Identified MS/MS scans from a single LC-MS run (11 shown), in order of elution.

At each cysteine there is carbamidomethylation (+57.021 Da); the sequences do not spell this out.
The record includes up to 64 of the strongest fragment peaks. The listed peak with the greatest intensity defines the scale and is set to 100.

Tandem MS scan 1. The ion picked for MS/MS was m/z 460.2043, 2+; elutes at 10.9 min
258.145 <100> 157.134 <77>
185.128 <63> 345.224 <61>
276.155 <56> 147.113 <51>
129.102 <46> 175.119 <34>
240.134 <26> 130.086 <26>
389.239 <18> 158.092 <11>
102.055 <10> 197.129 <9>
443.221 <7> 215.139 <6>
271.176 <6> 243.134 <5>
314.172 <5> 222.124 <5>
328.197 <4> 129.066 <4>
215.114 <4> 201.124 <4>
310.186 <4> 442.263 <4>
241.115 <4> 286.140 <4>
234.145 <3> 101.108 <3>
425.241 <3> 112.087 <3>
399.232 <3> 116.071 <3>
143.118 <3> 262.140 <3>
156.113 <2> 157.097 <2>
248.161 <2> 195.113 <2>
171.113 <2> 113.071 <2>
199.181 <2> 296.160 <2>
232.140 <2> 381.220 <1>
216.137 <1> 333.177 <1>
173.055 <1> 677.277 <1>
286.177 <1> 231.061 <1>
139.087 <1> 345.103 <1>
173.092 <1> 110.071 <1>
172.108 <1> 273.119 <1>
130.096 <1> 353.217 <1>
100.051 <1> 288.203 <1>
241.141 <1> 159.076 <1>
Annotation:
m/z 147.113: y1+
m/z 262.140: y2+
m/z 333.177: y3+
m/z 677.277: y6+
m/z 243.134: b2+
m/z 129.102: y1-H2O+
m/z 130.086: y1-NH3+
m/z 102.055: a1+
m/z 215.139: a2+
m/z 101.108: immonium K
Proposed peptide: EIDDNADK (90%)
Mods: none
Precursor mass error: +1.1 ppm
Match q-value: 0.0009
Order not fixed by the main ion series: E1-I2, D3-N5

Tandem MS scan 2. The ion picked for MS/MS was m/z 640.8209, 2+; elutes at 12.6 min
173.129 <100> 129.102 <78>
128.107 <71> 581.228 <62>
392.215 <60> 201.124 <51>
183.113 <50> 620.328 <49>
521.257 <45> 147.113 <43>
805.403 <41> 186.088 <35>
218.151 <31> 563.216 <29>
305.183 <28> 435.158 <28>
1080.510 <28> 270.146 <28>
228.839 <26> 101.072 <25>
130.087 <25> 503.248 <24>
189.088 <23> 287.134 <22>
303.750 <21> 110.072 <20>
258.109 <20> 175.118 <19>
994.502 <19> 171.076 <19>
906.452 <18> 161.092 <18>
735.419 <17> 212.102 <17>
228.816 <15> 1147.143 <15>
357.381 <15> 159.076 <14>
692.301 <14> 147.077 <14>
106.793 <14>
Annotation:
m/z 147.113: y1+
m/z 218.151: y2+
m/z 305.183: y3+
m/z 392.215: y4+
m/z 521.257: y5+
m/z 620.328: y6+
m/z 805.403: y8+
m/z 906.452: y9+
m/z 1080.510: y11+
m/z 201.124: b2+
m/z 129.102: y1-H2O+
m/z 130.087: y1-NH3+
m/z 503.248: y5-H2O+
m/z 183.113: b2-H2O+
m/z 270.146: b3-H2O+
m/z 173.129: a2+
m/z 159.076: int. TG
m/z 161.092: int. TS-CO
m/z 171.076: int. TS-H2O
m/z 186.088: int. GQ
m/z 189.088: int. TS
m/z 287.134: int. TGQ
m/z 101.072: immonium Q
Proposed peptide: VTSSTGQVESSAK (99%)
Mods: none
Precursor mass error: +1.3 ppm
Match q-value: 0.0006
Order not fixed by the main ion series: V1-T2, G6-Q7

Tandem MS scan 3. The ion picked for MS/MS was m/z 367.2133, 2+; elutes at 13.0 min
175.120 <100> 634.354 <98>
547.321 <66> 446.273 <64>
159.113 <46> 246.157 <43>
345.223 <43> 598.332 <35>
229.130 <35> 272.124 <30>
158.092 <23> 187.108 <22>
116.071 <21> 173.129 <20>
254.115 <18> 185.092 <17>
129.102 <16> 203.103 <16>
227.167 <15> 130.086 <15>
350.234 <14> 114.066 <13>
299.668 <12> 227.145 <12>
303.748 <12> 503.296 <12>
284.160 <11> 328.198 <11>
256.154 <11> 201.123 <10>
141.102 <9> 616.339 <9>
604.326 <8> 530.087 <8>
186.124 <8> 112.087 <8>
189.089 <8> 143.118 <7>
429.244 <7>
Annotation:
m/z 175.120: y1+
m/z 246.157: y2+
m/z 345.223: y3+
m/z 446.273: y4+
m/z 547.321: y5+
m/z 634.354: y6+
m/z 187.108: b2+
m/z 158.092: y1-NH3+
m/z 229.130: y2-NH3+
m/z 328.198: y3-NH3+
m/z 429.244: y4-NH3+
m/z 616.339: y6-H2O+
m/z 159.113: a2+
m/z 173.129: int. TV-CO
m/z 185.092: int. TT-H2O
m/z 189.089: int. ST
m/z 201.123: int. TV
m/z 203.103: int. TT
m/z 112.087: immonium R-NH3
Proposed peptide: VSTTVAR (99%)
Mods: none
Precursor mass error: -1.3 ppm
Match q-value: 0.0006
Order not fixed by the main ion series: none

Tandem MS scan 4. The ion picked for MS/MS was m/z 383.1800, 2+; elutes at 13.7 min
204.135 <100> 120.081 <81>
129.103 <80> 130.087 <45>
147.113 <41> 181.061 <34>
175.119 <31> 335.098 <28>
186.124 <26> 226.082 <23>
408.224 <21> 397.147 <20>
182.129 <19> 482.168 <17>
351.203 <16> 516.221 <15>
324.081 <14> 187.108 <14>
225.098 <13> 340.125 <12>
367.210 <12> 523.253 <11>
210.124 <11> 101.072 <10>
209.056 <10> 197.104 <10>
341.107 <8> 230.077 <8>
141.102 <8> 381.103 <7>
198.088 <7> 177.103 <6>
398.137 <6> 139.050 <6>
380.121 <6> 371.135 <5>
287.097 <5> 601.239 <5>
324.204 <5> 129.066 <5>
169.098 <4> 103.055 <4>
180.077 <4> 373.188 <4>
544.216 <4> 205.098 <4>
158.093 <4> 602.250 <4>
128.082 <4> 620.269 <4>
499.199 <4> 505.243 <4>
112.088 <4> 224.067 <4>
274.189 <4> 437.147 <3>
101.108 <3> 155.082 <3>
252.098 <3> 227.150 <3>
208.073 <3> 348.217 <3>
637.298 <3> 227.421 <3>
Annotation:
m/z 147.113: y1+
m/z 204.135: y2+
m/z 351.203: y3+
m/z 408.224: y4+
m/z 523.253: y5+
m/z 637.298: y6+
m/z 129.103: y1-H2O+
m/z 130.087: y1-NH3+
m/z 186.124: y2-H2O+
m/z 187.108: y2-NH3+
m/z 505.243: y5-H2O+
m/z 620.269: y6-NH3+
m/z 225.098: b2-H2O+
m/z 226.082: b2-NH3+
m/z 340.125: b3-H2O+
m/z 341.107: b3-NH3+
m/z 397.147: b4-H2O+
m/z 544.216: b5-H2O+
m/z 601.239: b6-H2O+
m/z 101.072: a1+
m/z 177.103: int. GF-CO
m/z 205.098: int. GF
m/z 230.077: int. ND
m/z 287.097: int. NDG
m/z 101.108: immonium K
m/z 120.081: immonium F
Proposed peptide: QNDGFGK (99%)
Mods: none
Precursor mass error: +0.2 ppm
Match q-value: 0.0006
Species: Drosophila melanogaster
Order not fixed by the main ion series: none

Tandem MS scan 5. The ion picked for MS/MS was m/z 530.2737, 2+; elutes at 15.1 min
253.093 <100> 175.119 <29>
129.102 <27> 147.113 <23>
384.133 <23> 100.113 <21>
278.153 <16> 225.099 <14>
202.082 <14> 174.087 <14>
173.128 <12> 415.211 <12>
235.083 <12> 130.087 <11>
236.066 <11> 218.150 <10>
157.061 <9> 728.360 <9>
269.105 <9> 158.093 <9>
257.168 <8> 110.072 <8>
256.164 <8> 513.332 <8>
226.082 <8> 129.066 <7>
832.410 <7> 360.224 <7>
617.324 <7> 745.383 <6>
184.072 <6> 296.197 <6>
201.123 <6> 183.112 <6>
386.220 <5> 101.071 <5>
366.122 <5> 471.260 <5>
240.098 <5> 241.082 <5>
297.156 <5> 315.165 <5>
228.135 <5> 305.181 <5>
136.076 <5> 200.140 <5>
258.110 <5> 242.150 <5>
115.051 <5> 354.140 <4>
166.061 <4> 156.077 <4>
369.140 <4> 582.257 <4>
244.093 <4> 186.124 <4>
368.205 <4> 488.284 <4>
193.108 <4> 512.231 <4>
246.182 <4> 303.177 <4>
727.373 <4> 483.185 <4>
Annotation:
m/z 147.113: y1+
m/z 246.182: y2+
m/z 360.224: y3+
m/z 488.284: y4+
m/z 617.324: y5+
m/z 745.383: y6+
m/z 202.082: b2+
m/z 315.165: b3+
m/z 129.102: y1-H2O+
m/z 130.087: y1-NH3+
m/z 471.260: y4-NH3+
m/z 727.373: y6-H2O+
m/z 728.360: y6-NH3+
m/z 184.072: b2-H2O+
m/z 297.156: b3-H2O+
m/z 174.087: a2+
m/z 101.071: immonium Q
Proposed peptide: NSLQEQNVK (99%)
Mods: none
Precursor mass error: -2.6 ppm
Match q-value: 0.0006
Order not fixed by the main ion series: N1-S2

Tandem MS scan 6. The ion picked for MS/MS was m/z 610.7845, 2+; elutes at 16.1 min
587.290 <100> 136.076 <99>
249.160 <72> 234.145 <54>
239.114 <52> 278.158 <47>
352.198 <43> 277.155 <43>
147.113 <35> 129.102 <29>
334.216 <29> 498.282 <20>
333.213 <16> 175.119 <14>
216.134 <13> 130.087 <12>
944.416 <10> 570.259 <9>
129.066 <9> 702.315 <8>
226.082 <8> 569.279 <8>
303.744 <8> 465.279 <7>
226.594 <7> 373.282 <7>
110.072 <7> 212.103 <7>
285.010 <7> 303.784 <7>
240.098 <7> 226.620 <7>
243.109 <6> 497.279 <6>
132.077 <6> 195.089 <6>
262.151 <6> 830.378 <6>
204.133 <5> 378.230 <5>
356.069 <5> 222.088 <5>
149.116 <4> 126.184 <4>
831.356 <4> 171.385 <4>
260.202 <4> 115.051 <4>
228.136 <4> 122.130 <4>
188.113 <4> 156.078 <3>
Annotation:
m/z 175.119: y1+
m/z 262.151: y2+
m/z 587.290: y5+
m/z 702.315: y6+
m/z 830.378: y7+
m/z 944.416: y8+
m/z 277.155: b2+
m/z 569.279: y5-H2O+
m/z 570.259: y5-NH3+
m/z 249.160: a2+
m/z 212.103: int. PN
m/z 228.136: int. LN
m/z 243.109: int. NQ
m/z 136.076: immonium Y
Proposed peptide: YLNQDPNNSR (99%)
Mods: none
Precursor mass error: -3.0 ppm
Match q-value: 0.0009
Species: Drosophila melanogaster
Order not fixed by the main ion series: Y1-L2, P6-N8

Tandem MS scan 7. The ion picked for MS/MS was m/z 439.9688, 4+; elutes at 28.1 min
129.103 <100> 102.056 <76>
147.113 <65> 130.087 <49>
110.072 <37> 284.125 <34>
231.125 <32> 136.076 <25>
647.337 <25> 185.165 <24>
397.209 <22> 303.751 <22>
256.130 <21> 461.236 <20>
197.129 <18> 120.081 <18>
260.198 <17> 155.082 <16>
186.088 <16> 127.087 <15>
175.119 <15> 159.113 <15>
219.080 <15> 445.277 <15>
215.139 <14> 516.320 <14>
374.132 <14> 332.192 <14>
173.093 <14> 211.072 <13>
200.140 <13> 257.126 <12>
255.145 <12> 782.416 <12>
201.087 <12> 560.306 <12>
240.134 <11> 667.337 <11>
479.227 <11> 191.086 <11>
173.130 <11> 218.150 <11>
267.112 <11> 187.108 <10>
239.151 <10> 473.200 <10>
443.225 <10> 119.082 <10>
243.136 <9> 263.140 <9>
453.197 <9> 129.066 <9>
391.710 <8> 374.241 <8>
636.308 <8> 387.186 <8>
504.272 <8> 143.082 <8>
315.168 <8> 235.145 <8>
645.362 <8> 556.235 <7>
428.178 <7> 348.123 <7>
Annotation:
m/z 147.113: y1+
m/z 260.198: y2+
m/z 374.241: y3+
m/z 445.277: y4+
m/z 516.320: y5+
m/z 645.362: y6+
m/z 782.416: y7+
m/z 391.710: y7++
m/z 219.080: b2+
m/z 348.123: b3+
m/z 129.103: y1-H2O+
m/z 130.087: y1-NH3+
m/z 155.082: b2-CH4SO+
m/z 284.125: b3-CH4SO+
m/z 397.209: b4-CH4SO+
m/z 479.227: b8-H2O++
m/z 191.086: a2+
m/z 257.126: int. AAN
m/z 102.056: immonium E
m/z 110.072: immonium H
Proposed peptide: M[Oxidation]AELEEQKHEAANLK (99%)
Mods: oxidation on M1
Precursor mass error: -0.0 ppm
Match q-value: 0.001
Species: Drosophila melanogaster
Order not fixed by the main ion series: M1-A2, L4-K8

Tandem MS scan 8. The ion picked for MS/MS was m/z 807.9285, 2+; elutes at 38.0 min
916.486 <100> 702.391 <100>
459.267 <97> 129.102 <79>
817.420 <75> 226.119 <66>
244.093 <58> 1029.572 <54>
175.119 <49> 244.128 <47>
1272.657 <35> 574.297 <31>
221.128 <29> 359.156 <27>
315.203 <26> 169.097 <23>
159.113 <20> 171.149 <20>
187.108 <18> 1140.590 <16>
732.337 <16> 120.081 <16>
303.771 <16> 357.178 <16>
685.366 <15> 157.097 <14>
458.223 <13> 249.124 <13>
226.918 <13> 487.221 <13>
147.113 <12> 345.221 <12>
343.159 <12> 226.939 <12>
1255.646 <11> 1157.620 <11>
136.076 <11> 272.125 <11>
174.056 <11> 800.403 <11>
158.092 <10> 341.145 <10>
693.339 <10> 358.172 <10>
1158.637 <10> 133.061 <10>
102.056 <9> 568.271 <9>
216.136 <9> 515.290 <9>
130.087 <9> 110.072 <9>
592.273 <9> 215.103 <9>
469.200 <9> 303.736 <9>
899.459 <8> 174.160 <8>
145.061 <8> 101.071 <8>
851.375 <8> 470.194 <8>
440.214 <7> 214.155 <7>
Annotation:
m/z 175.119: y1+
m/z 345.221: y3+
m/z 459.267: y4+
m/z 574.297: y5+
m/z 702.391: y6+
m/z 817.420: y7+
m/z 916.486: y8+
m/z 1029.572: y9+
m/z 515.290: y9++
m/z 1157.620: y10+
m/z 1272.657: y11+
m/z 187.108: b2+
m/z 244.128: b3+
m/z 458.223: b5+
m/z 158.092: y1-NH3+
m/z 685.366: y6-NH3+
m/z 800.403: y7-NH3+
m/z 899.459: y8-NH3+
m/z 1140.590: y10-NH3+
m/z 1255.646: y11-NH3+
m/z 169.097: b2-H2O+
m/z 226.119: b3-H2O+
m/z 440.214: b5-H2O+
m/z 568.271: b6-H2O+
m/z 159.113: a2+
m/z 216.136: a3+
m/z 129.102: int. GV-CO
m/z 145.061: int. SG
m/z 157.097: int. GV
m/z 215.103: int. VD
m/z 244.093: int. DQ
m/z 272.125: int. GVD
m/z 343.159: int. VDQ
m/z 357.178: int. DQI
m/z 358.172: int. KDN
m/z 359.156: int. DKD
m/z 101.071: immonium Q
Proposed peptide: VSGVDQIVDKDNGIR (99%)
Mods: none
Precursor mass error: +3.2 ppm
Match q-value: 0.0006
Species: Drosophila melanogaster
Order not fixed by the main ion series: V1-S2, G13-I14

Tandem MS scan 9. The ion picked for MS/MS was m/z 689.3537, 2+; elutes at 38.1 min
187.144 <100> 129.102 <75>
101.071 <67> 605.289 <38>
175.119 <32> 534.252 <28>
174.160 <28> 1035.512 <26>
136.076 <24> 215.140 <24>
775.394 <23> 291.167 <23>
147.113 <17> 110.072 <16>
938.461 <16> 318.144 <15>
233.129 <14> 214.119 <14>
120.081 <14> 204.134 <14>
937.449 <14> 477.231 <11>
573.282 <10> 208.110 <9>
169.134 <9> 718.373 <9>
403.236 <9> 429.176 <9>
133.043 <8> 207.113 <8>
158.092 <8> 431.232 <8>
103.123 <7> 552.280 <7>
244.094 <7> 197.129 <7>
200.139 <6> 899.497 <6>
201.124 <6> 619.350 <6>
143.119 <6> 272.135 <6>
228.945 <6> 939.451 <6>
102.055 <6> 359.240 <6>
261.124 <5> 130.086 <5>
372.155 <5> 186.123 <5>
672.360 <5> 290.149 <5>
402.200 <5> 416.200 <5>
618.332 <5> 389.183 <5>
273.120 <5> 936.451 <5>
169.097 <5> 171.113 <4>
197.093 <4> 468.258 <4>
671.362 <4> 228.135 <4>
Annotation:
m/z 147.113: y1+
m/z 204.134: y2+
m/z 291.167: y3+
m/z 477.231: y5+
m/z 534.252: y6+
m/z 605.289: y7+
m/z 718.373: y8+
m/z 775.394: y9+
m/z 938.461: y10+
m/z 1035.512: y11+
m/z 215.140: b2+
m/z 129.102: y1-H2O+
m/z 130.086: y1-NH3+
m/z 186.123: y2-H2O+
m/z 402.200: y4-H2O+
m/z 573.282: y12-H2O++
m/z 197.129: b2-H2O+
m/z 187.144: a2+
m/z 143.119: int. GL-CO
m/z 171.113: int. GL
m/z 233.129: int. PY-CO
m/z 244.094: int. GGE
m/z 261.124: int. PY
m/z 318.144: int. PYG
m/z 389.183: int. QPY
m/z 431.232: int. PYGL
m/z 101.071: immonium Q
m/z 102.055: immonium E
m/z 136.076: immonium Y
Proposed peptide: TLQPYGLAGGESGK (99%)
Mods: none
Precursor mass error: -0.5 ppm
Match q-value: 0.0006
Order not fixed by the main ion series: T1-L2, G10-E11

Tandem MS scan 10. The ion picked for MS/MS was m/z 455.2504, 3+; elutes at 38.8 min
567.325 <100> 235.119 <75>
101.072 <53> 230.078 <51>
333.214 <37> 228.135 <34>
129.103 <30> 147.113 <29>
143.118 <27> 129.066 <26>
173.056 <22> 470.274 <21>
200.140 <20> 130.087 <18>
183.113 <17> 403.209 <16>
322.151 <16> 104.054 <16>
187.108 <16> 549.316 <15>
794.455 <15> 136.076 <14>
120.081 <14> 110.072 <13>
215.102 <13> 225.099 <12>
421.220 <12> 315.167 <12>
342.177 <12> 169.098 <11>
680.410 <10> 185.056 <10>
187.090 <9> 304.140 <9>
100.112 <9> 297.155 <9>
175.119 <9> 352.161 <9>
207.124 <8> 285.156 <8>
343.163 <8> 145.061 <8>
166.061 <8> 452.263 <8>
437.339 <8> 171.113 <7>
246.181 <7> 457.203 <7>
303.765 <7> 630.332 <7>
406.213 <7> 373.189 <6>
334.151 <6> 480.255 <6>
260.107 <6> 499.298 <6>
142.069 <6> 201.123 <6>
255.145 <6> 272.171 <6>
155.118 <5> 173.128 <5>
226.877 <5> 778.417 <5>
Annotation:
m/z 147.113: y1+
m/z 246.181: y2+
m/z 333.214: y3+
m/z 470.274: y4+
m/z 567.325: y5+
m/z 680.410: y6+
m/z 794.455: y7+
m/z 129.066: b2+
m/z 228.135: b3+
m/z 343.163: b4+
m/z 457.203: b6+
m/z 129.103: y1-H2O+
m/z 130.087: y1-NH3+
m/z 452.263: y4-H2O+
m/z 549.316: y5-H2O+
m/z 101.072: a2+
m/z 200.140: a3+
m/z 315.167: a4+
m/z 143.118: int. AV-CO
m/z 145.061: int. DG-CO
m/z 169.098: int. SV-H2O
m/z 171.113: int. AV
m/z 173.056: int. DG
m/z 187.108: int. SV
m/z 207.124: int. PH-CO
m/z 215.102: int. VD
m/z 225.099: int. HS
m/z 230.078: int. DGG
m/z 235.119: int. PH
m/z 285.156: int. GLN
m/z 304.140: int. PHS-H2O
m/z 322.151: int. PHS
m/z 342.177: int. GGLN
m/z 421.220: int. PHSV
m/z 110.072: immonium H
Proposed peptide: GAVDGGLNIPHSVK (99%)
Mods: none
Precursor mass error: +2.8 ppm
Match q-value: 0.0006
Species: Drosophila melanogaster
Order not fixed by the main ion series: G1-A2

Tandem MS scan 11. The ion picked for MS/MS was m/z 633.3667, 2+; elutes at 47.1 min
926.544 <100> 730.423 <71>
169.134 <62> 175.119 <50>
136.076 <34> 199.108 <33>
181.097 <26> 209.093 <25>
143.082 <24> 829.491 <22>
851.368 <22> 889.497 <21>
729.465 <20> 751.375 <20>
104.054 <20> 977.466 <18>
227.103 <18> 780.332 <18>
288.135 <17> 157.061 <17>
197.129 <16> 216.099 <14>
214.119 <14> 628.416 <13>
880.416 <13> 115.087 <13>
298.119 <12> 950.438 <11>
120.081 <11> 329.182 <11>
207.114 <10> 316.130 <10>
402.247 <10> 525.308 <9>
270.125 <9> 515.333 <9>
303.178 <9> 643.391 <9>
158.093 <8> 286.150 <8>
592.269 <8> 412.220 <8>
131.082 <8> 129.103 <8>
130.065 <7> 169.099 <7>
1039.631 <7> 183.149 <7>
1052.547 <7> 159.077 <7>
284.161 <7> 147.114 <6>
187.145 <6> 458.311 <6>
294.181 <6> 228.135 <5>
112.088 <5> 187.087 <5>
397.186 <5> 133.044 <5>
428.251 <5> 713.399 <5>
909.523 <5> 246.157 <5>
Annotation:
m/z 175.119: y1+
m/z 303.178: y2+
m/z 402.247: y3+
m/z 515.333: y4+
m/z 643.391: y5+
m/z 730.423: y6+
m/z 829.491: y7+
m/z 926.544: y8+
m/z 1039.631: y9+
m/z 227.103: b2+
m/z 158.093: y1-NH3+
m/z 286.150: y2-NH3+
m/z 713.399: y6-NH3+
m/z 909.523: y8-NH3+
m/z 209.093: b2-H2O+
m/z 199.108: a2+
m/z 284.161: int. PVS
m/z 329.182: int. SQL
m/z 412.220: int. PVSQ
m/z 428.251: int. VSQL
m/z 525.308: int. PVSQL
m/z 112.088: immonium R-NH3
Proposed peptide: EPIPVSQLVQR (99%)
Mods: none
Precursor mass error: +3.9 ppm
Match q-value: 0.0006
Species: Drosophila melanogaster
Order not fixed by the main ion series: E1-P2

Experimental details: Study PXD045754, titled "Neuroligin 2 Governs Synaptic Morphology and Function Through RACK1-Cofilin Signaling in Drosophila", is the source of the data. Sample species: Drosophila melanogaster. Conditions of this sample: extract: affinity pull-down. Enzyme used for proteolysis: trypsin. The spectra come from Q Exactive, and fragmentation was by HCD.